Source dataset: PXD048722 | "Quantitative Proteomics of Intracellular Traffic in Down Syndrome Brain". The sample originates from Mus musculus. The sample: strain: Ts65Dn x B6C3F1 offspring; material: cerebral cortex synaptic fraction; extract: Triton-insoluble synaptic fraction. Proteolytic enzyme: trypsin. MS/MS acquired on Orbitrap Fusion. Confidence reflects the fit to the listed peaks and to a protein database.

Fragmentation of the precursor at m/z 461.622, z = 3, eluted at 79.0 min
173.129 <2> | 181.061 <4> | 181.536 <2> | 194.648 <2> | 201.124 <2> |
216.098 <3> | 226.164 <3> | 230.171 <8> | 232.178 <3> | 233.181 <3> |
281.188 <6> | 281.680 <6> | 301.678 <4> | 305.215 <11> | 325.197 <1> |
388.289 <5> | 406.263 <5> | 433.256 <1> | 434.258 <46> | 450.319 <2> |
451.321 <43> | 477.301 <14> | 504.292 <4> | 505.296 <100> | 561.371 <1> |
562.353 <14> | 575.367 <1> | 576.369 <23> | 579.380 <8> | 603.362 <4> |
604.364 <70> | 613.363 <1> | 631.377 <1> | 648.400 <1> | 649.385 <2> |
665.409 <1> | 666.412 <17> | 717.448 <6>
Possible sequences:
  [+304.2071]-EAVISQK[+304.2071]	50%
  [+304.2071]-EAVLSQK[+304.2071]	50%
Neutral mass: 1381.844 Da
Assignments, assuming the first:
173.129 → internal-IS-CO
201.124 → internal-IS
216.098 → internal-SQ
226.164 → y1 2+
281.680 → y2-NH3 2+
305.215 → tag ion
325.197 → y3-NH3 2+
406.263 → a1
434.258 → b1
451.321 → y1
477.301 → a2
505.296 → b2
561.371 → y2-H2O
562.353 → y2-NH3
576.369 → a3
579.380 → y2
604.364 → b3
648.400 → y3-H2O
649.385 → y3-NH3
666.412 → y3
717.448 → b4